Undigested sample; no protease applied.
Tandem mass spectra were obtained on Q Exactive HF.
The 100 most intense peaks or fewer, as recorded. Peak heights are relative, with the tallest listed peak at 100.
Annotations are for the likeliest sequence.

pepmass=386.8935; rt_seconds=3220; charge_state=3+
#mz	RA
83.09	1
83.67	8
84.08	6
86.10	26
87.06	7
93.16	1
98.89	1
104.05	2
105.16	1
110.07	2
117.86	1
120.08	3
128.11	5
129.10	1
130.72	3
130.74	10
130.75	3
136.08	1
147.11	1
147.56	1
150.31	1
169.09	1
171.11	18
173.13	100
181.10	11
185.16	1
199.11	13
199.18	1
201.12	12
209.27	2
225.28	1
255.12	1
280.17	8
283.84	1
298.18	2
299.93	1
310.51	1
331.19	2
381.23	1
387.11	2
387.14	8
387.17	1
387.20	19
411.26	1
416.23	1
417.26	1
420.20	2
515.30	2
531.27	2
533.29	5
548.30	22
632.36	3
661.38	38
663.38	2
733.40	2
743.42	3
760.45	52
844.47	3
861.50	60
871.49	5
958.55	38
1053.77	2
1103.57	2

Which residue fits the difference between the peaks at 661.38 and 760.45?
A residue mass of 99.07, that of valine (V), matches the observed gap of 99.07.

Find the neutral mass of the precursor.
Result 1157.659 Da; calc: (m/z − 1.00728) × 3.

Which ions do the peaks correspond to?
y1 +K (147.11) | y3 +RN (417.26) | y4 +M (548.30) | y5 +I (661.38) | y5²⁺ (331.19) | y6 +V (760.45) | y7 +T (861.50) | y8 +P (958.55) | b2 +SL (201.12) | b3 +P (298.18) | y1-H2O (129.10) | y4-NH3 (531.27) | y6-NH3 (743.42) | y7-NH3 (844.47) | b3-H2O (280.17) | a2 (173.13) | PT-CO internal (171.11) | PT-H2O internal (181.10) | PT internal (199.11) | LPTV internal (411.26) | K-NH3 immonium (84.08) | L/I immonium (86.10) | N immonium (87.06) | M immonium (104.05)

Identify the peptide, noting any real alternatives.
1) SLPTVIMRNK [near certain]

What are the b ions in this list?
b2 and b3.

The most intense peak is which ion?
It is a2 at m/z 173.13: the first 2 residues (SL), charge 1+, minus CO.